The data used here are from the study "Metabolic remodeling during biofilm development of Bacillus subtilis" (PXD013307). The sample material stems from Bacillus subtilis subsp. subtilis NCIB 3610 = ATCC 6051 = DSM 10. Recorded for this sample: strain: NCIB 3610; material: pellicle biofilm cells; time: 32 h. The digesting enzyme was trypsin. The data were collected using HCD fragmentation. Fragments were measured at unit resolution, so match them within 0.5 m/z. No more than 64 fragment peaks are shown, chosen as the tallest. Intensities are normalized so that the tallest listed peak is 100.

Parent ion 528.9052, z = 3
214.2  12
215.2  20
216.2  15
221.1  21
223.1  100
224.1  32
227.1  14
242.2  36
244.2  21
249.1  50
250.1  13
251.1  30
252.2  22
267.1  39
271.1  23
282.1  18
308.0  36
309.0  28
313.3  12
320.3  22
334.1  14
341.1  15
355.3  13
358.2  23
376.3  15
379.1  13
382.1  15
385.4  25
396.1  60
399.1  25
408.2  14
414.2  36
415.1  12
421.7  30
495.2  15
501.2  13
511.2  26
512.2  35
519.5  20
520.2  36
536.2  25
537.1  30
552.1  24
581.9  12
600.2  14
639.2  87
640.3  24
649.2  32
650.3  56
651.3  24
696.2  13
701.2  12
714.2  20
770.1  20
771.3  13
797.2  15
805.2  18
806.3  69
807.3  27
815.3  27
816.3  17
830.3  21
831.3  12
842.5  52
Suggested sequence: EHFWNTMSGHNPK - 0.99
Mods: none
Formula: C70H97N21O20S
Bonds covered: 10 of 12
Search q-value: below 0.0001
Source protein: Uncharacterized protein YoeB (yoeB, O34841)
Residues: 44-56
Taxon: Bacillus subtilis
Measured neutral mass: 1583.694 Da
Labelled peaks:
y2: 244.2
y3: 358.2
y4: 495.2
y5: 552.1
y6: 639.2
y6 2+: 320.3
b2: 267.1
b3: 414.2
b4: 600.2
b5: 714.2
b6: 815.3
b6 2+: 408.2
y2-NH3: 227.1
b2-H2O: 249.1
b3-H2O: 396.1
b3 iso1: 415.1
y6 iso1: 640.3
b6 iso1: 816.3